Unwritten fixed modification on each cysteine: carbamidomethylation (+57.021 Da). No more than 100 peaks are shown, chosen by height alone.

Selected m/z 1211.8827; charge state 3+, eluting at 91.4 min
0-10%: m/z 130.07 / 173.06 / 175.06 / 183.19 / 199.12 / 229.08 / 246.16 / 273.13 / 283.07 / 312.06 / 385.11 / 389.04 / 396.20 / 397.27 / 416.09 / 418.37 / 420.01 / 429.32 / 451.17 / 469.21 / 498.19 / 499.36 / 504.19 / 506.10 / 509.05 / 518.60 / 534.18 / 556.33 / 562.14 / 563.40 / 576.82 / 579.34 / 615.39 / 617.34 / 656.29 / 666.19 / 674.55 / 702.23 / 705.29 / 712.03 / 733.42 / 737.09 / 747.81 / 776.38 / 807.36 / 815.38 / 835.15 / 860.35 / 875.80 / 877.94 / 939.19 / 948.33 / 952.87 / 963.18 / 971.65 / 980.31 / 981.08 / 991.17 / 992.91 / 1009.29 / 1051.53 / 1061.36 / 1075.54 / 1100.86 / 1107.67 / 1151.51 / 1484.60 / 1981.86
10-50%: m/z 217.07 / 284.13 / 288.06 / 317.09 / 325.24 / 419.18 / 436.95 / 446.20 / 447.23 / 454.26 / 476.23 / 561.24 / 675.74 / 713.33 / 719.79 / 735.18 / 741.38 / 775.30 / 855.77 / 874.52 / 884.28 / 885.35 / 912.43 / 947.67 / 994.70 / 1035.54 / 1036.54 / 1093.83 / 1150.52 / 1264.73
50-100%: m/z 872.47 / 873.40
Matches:
#1 TDAPLNESDMKTWYSQGPEGYIDYPTLDEAAR (very high, 99%)
Modified residues: none
Molecular formula: C159H233N39O57S
Monoisotopic mass: 3632.6253 Da
Matched intensity: 49%
Cleavages seen: 17 of 31
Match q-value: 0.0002
Protein: Alkene reductase (N4G62_09990, A0ABU5LRM7)
Order taken from the database: T1-D2, N6-E7, S8-Y14, S15-Q16, P18-I22, T26-L27
Fragment annotation:
m/z 175.06: y1
m/z 199.12: b2-H2O
m/z 217.07: b2
m/z 229.08: y2-NH3
m/z 246.16: y2
m/z 288.06: b3
m/z 317.09: y3
m/z 385.11: b4
m/z 436.95: y8^2+
m/z 446.20: y4
m/z 498.19: b5
m/z 561.24: y5
m/z 562.14: y5 13C
m/z 656.29: y6-H2O
m/z 713.33: a7
m/z 741.38: b7
m/z 775.30: y7
m/z 776.38: y7 13C
m/z 855.77: y15^2+
m/z 872.47: y8
m/z 873.40: y8 13C
m/z 884.28: y16^2+
m/z 963.18: b17^2+
m/z 1035.54: y9
m/z 1036.54: y9 13C
m/z 1150.52: y10
m/z 1151.51: y10 13C
m/z 1981.86: y18

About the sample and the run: The study's record names Rhizobium sp. Leaf68 and Sphingomonas sp. Leaf257. Digestion protease: trypsin. Setup: Orbitrap Fusion, HCD. Fragment tolerance: 0.5 m/z.